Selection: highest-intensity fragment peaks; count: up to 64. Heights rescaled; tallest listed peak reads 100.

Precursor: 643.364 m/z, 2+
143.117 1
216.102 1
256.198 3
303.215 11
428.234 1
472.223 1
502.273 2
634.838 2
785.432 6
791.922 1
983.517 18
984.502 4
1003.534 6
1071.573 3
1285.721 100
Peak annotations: y2 = 303.215, b4 = 472.223, b9 = 983.517, precursor = 1285.721
Best candidate: RAEDLIAVDKR
Reliability: 60%
Measured neutral mass: 1284.713 Da

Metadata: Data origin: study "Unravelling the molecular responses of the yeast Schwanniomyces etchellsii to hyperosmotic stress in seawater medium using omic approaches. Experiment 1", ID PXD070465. Sample details: organism: Schwanniomyces etchellsii; strain: CECT 11406; material: yeast cells. The digesting enzyme was trypsin. Data acquired on TripleTOF 6600+.